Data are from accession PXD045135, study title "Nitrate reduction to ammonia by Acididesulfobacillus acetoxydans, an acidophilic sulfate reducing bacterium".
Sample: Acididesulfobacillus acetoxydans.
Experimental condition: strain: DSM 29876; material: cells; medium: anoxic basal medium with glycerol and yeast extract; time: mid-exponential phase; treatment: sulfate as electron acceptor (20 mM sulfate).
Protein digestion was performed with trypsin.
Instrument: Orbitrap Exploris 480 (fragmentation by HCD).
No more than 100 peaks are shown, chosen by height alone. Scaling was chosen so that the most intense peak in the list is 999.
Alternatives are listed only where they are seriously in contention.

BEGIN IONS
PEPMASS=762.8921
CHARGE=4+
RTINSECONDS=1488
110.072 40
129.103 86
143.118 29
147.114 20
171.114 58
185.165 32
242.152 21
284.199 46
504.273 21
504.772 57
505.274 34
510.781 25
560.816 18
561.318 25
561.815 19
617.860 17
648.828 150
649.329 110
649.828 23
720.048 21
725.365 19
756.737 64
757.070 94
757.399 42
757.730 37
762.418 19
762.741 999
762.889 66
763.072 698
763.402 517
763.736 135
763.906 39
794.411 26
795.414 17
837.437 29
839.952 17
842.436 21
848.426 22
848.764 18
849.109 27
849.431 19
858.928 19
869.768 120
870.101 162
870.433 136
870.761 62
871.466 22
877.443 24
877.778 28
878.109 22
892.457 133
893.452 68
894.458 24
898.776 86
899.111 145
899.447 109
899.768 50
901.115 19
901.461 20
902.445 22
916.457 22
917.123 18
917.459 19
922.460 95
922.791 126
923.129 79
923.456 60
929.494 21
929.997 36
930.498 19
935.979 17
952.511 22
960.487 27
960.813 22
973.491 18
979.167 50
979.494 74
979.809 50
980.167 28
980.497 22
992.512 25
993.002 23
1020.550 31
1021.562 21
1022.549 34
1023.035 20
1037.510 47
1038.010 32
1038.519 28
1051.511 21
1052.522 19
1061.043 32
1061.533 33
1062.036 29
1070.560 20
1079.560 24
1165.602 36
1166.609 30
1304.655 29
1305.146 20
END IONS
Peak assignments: 892.457 y7 | 1020.550 y8 | 510.781 y8++ | 842.436 y14++ | 992.512 y16++ | 1061.043 y17++ | 794.411 y19+++ | 869.768 y21+++ | 898.776 y22+++ | 922.460 y23+++ | 979.167 y25+++ | 171.114 b2 | 284.199 b3 | 143.118 a2 | 762.889 precursor++++ | 242.152 int. GLA | 110.072 Imm-H | 870.101 y21+++ M+1 | 870.433 y21+++ M+2 | 870.761 y21+++ M+3 | 899.111 y22+++ M+1 | 899.447 y22+++ M+2 | 922.791 y23+++ M+1 | 923.129 y23+++ M+2 | 923.456 y23+++ M+3 | 979.494 y25+++ M+1 | 1021.562 y8 M+1
Leading candidate: IGLASPEM(ox)IHNWSYGEVKKPETINYR
Conf.: high
Mods: oxidation on M8
Chemical formula: C137H210N36O41S
Calculated mass: 3047.5175 Da
Matched intensity: 29%
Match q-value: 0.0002
Organism: Acididesulfobacillus acetoxydans